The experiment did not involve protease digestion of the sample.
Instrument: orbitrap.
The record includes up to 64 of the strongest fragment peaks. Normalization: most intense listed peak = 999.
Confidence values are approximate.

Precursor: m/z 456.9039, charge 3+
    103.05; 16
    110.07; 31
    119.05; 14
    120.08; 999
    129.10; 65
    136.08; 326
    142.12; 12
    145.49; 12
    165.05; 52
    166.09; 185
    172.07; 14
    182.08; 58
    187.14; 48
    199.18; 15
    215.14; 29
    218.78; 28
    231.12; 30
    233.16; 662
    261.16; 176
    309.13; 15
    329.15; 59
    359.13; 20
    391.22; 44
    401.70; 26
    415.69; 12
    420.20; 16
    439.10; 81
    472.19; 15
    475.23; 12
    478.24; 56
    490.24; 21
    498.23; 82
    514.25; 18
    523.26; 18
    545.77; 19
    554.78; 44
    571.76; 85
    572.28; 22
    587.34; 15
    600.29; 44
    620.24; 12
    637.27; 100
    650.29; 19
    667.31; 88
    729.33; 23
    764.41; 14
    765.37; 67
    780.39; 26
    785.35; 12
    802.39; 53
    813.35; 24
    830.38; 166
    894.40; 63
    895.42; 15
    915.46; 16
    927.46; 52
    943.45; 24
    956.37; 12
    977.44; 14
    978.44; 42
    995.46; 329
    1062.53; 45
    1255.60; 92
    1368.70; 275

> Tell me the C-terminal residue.
Phenylalanine [F].

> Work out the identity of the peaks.
y1 (166.09), y2 (329.15), y5 (637.27), y6 (765.37), y7 (894.40), y8 (995.46), y8++ (498.23), y9++ (554.78), y10 (1255.60), b2 (261.16), y5-NH3 (620.24), y8-H2O (977.44), y8-NH3 (978.44), y9-H2O++ (545.77), a2 (233.16), internal-GN (172.07), internal-IT-CO (187.14), internal-IT (215.14), internal-HGN (309.13), internal-HGNY (472.19), immonium H (110.07), immonium F (120.08), immonium Y (136.08)

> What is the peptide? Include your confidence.
IFITEKHGNYF 99%